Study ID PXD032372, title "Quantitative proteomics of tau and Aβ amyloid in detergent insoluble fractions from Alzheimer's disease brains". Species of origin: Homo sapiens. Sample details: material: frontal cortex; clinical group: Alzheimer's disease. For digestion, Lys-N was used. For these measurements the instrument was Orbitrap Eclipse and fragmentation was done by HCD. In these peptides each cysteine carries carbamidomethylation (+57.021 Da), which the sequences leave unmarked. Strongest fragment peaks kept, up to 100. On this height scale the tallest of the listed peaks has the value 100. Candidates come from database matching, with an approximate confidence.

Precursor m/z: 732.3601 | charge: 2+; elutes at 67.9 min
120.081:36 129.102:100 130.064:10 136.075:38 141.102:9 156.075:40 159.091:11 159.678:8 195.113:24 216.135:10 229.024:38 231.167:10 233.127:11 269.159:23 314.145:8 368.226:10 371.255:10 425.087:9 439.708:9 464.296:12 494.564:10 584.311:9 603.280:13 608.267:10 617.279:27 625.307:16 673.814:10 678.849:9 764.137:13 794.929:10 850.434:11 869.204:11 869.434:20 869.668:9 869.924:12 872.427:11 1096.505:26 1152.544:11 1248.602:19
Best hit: KSPYQEFTDHLV
Reliability: 0.90
Modified residues: none | Precursor mass error: -2.5 ppm | Bond coverage: 5 of 11 | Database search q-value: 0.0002 | Protein: Small ribosomal subunit protein uS5 (RPS2, P15880) | Species: Homo sapiens | Residues whose order the peaks leave open: K1-S2, P3-F7, T8-D9
Assigned peaks: 120.081 Imm-F | 136.075 Imm-Y | 216.135 b2 | 231.167 y2 | 368.226 y3 | 584.311 y5 | 608.267 b10-H2O^2 | 617.279 b10^2 | 673.814 b11^2 | 1096.505 b9 | 1248.602 y10